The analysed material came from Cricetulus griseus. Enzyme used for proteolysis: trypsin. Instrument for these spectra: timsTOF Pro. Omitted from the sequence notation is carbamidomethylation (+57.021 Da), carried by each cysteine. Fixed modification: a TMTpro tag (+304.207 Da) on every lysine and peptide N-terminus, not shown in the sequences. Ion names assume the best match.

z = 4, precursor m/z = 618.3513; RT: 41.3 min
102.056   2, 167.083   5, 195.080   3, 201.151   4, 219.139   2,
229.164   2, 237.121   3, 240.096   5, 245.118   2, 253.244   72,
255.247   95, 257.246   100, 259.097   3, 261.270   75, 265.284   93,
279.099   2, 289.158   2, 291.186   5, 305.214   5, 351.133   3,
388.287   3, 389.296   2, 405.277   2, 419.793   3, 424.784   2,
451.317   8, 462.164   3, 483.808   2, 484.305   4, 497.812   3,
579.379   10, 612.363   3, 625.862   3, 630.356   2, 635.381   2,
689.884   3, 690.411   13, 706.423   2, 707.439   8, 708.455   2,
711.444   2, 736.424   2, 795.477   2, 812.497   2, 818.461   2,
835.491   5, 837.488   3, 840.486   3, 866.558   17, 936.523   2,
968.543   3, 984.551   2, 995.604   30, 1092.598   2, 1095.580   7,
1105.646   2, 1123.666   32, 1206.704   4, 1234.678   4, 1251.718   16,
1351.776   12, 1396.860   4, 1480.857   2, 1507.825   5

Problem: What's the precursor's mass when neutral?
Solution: Using (m/z − 1.00728) × 4, the mass is 2469.376 Da.

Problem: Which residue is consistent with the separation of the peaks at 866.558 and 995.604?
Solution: Difference 129.046, in line with glutamate (E) (residue mass 129.043).

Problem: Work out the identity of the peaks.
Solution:
y(1) +K: 451.32
y(2) +Q: 579.38
y(3) +Q: 707.44
y(4) +Q: 835.49
b(2) +EK: 866.56
b(3) +E: 995.60
b(4) +Q: 1123.67
b(5) +Q: 1251.72
b(7) +QQ: 1507.83
b(8)++ +Q: 818.46
y(3)-NH3: 690.41
b(2)-H2O++: 424.78
b(4)-H2O: 1105.65
b(5)-NH3: 1234.68
Imm-E: 102.06
whole tag: 305.21

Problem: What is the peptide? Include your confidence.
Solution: EKEQQQQQQQQK
Estimated probability: 99%

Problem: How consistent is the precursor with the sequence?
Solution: The error is +0.1 ppm relative to the theoretical m/z of 618.3512.

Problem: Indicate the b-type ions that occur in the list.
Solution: b2, b3, b4, b5, b7 and b8.

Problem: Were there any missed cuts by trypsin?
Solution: 1 in total, after K2.